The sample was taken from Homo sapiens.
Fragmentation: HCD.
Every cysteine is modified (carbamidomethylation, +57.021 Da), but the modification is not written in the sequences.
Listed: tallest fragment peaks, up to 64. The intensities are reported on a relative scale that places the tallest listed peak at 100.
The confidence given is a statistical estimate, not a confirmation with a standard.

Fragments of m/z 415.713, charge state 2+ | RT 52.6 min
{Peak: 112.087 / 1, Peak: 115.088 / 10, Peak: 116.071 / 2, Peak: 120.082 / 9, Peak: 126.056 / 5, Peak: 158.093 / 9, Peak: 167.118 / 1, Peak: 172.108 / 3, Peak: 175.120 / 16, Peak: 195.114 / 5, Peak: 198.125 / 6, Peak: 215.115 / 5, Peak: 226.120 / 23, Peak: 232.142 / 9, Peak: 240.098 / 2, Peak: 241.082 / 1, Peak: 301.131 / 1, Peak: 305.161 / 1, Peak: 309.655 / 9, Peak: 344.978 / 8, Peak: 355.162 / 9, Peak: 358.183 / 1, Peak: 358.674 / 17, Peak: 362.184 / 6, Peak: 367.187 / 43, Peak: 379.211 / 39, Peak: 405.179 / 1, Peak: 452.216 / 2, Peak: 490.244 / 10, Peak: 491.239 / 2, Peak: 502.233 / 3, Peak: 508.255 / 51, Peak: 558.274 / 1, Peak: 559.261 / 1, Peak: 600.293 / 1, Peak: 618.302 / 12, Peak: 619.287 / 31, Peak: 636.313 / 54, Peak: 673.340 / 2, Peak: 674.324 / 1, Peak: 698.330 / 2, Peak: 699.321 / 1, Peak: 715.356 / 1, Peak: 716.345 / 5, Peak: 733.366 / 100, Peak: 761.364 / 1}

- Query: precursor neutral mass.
  The calculation (m/z − 1.00728) × 2 returns 829.411 Da.

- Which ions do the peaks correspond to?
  {"733.366": "y6", "636.313": "y5", "508.255": "y4", "367.187": "y6^2", "379.211": "y3", "619.287": "y5-17", "226.120": "int. PQ", "358.674": "y6-17^2", "175.120": "y1", "618.302": "y5-18", "490.244": "y4-18", "158.093": "y1-17", "232.142": "y2", "355.162": "int. PQE", "120.082": "imm(F)", "309.655": "y5-18^2", "198.125": "int. PQ-28", "362.184": "y3-17", "716.345": "y6-17", "195.114": "b2", "215.115": "y2-17", "502.233": "int. PQEF", "452.216": "b4", "112.087": "imm(R-17)", "715.356": "y6-18", "305.161": "b3-18", "167.118": "a2", "405.179": "int. QEF", "358.183": "y6-18^2"}

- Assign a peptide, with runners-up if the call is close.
  PPQEFGR
Conf.: 0.99

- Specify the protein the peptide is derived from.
  TBC1 domain family member 25 (TBC1D25, Q3MII6), residues 607 to 613.

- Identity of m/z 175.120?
  The identity of the m/z 175.120 peak is y1: the last residue (R), charge 1+.

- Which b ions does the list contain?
  b2 and b4.

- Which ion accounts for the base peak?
  The signal at m/z 733.366 corresponds to y6, namely the last 6 residues (PQEFGR), charge 1+.